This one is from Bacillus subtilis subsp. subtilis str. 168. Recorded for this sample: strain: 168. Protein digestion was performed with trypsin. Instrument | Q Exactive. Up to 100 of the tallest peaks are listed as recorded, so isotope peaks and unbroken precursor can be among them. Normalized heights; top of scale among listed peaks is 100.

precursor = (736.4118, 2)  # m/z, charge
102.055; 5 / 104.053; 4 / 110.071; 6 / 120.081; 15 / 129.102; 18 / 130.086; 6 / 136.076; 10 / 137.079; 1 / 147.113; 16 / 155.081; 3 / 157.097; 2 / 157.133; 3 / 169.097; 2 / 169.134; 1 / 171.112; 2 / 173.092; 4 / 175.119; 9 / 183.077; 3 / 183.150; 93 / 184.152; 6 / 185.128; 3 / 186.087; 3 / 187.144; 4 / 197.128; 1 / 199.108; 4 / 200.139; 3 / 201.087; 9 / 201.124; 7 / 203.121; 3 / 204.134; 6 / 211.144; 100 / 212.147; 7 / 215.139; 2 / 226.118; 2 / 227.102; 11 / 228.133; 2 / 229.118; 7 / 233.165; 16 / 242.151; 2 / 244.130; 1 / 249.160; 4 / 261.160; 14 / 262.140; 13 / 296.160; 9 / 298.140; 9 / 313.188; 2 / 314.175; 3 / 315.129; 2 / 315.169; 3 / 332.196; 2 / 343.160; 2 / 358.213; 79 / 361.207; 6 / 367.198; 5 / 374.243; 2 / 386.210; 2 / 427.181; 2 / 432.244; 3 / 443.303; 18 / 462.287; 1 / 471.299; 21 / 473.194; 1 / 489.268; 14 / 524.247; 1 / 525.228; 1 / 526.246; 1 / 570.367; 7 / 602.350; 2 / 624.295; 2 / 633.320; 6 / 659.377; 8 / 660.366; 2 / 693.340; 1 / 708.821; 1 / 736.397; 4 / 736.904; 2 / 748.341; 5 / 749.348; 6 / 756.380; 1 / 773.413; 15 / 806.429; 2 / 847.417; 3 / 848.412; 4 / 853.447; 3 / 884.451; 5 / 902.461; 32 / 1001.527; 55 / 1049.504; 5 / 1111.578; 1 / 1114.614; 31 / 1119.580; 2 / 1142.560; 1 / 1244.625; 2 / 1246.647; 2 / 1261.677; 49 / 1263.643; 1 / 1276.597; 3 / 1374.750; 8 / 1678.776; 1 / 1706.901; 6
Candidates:
* PLFIVENGLGAVDK, confident
PTMs: none
Formula: C68H110N16O20
Error: +0.6 ppm
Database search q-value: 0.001
Protein: Aryl-phospho-beta-D-glucosidase BglH (bglH, P40740)
Protein's organism: Bacillus subtilis
What each peak is:
211.144,b2
183.150,a2
358.213,b3
1001.527,y10
1261.677,y12
902.461,y9
1114.614,y11
471.299,b4
129.102,y1-18
443.303,a4
233.165,internal-LF-28
147.113,y1
120.081,immonium F
773.413,y8
489.268,y5
261.160,internal-LF
262.140,y2
1374.750,y13
659.377,y7
212.147,b2 isotope
201.124,internal-VE-28
229.118,internal-VE
570.367,b5
184.152,a2 isotope
130.086,y1-17
361.207,y3
102.055,immonium E
884.451,y9-18
432.244,y4
853.447,b8-17
602.350,y6
228.133,internal-GLG
343.160,internal-VEN
374.243,internal-LFI
171.112,internal-GL
242.151,internal-LGA
244.130,y2-18
756.380,y8-17